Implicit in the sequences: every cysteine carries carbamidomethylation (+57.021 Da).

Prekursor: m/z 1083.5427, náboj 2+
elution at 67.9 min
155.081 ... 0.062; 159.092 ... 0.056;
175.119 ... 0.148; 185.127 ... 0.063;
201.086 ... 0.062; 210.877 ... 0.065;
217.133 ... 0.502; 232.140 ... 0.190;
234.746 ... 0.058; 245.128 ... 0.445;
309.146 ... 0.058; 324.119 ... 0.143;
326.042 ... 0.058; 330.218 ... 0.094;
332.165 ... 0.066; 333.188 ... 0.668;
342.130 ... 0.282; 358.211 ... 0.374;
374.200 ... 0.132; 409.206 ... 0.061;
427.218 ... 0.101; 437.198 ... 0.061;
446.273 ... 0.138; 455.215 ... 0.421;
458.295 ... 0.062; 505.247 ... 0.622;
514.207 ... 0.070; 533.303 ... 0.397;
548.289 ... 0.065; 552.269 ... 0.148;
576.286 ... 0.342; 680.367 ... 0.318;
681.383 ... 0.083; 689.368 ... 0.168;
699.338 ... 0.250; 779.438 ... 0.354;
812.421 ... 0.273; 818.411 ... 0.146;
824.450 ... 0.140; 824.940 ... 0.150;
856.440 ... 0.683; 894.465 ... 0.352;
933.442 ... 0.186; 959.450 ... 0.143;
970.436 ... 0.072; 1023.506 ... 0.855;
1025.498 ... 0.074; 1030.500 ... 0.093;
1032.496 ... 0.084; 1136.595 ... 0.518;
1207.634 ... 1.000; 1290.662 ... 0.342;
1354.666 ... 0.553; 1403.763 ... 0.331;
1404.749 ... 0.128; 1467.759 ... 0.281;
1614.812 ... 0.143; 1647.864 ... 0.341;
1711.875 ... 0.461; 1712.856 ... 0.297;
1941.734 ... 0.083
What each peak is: y1 +R = 175.119, y2 +G = 232.140, y3 +T = 333.188, y4 +I = 446.273, y5 +S = 533.303, y6 +F = 680.367, y7 +V = 779.438, y8 +D = 894.465, y9 +E = 1023.506, y10 +I = 1136.595, y11 +A = 1207.634, y12 +M(ox) = 1354.666, y13 +L = 1467.759, y14 +F = 1614.812, y15 +P = 1711.875, y15++ = 856.440, b3 +(pyro)-QTE = 342.130, b4 +L = 455.215, b5 +P = 552.269, b6 +F = 699.338, b7 +L = 812.421, b8 +M(ox) = 959.450, b9 +A = 1030.500, y12-CH4SO = 1290.662, y15-CH4SO = 1647.864, b3-H2O = 324.119, b4-H2O = 437.198, a4 = 427.218, AI internal = 185.127, PF-CO internal = 217.133, PF internal = 245.128, LM(ox)A internal = 332.165, LPF internal = 358.211, PFLM(ox) internal = 505.247, PFLM(ox)A internal = 576.286, PFLM(ox)AI internal = 689.368
Candidate sequences:
1. (pyro)-QTELPFLM(ox)AIEDVFSITGR 99%
PTMs: cyclisation to pyroglutamate on the N-terminus and oxidation on M8
Molecular formula: C98H152N22O31S
Mass error: -0.3 ppm
Backbone bonds with an ion: 16 of 18
Precursor neutral mass: 2165.071 Da

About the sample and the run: The sample is from Nicotiana benthamiana. Experimental condition: material: leaf; treatment: biotin labelling; time: 30 min; extract: streptavidin enrichment of biotinylated proteins. The protease here was trypsin. The fragmentation method was HCD, and the measurements were made on Q Exactive.